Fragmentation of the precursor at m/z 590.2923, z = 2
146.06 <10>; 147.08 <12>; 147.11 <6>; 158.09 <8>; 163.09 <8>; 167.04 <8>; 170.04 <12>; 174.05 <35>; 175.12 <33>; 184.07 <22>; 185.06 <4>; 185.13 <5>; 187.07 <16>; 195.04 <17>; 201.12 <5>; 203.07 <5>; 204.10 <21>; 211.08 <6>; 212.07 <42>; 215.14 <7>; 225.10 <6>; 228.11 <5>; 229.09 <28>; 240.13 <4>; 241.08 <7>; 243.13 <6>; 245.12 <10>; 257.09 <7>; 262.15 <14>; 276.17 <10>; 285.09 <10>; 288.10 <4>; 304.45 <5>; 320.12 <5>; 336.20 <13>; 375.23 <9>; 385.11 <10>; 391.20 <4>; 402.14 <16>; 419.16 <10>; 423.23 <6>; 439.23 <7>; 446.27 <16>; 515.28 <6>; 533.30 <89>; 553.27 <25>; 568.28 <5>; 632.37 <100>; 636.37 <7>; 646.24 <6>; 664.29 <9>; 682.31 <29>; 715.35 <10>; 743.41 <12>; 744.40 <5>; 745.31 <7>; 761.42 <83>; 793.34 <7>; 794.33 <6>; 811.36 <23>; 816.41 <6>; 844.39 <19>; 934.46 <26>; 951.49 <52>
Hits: {"NNW(kyn)EVSALSR": "90%"}
Modified residues: oxidation to kynurenine on W3
Elemental formula: C49H78N16O18
Calculated monoisotopic mass: 1178.5680 Da
Matched intensity: 55%
Taxon: Homo sapiens
Stretches of unproven order: none
Assigned peaks:
632.37 → y6
533.30 → y5
761.42 → y7
951.49 → y8
212.07 → b2-NH3
175.12 → y1
229.09 → b2
934.46 → y8-NH3
446.27 → y4
402.14 → b3-NH3
262.15 → y2
743.41 → y7-H2O
419.16 → b3
245.12 → y2-NH3
375.23 → y3
158.09 → y1-NH3
211.08 → b2-H2O
201.12 → internal-LS
320.12 → internal-W(kyn)E
185.13 → internal-AL

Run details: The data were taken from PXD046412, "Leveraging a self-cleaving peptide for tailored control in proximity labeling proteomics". The sample analysed here came from Homo sapiens. Experimental condition: material: cells; extract: streptavidin pull-down of biotinylated proteins. Digestion was done with trypsin. Instrument: Q Exactive HF. Multiply charged fragments may be listed at their singly charged m/z, since the data were charge-deconvoluted.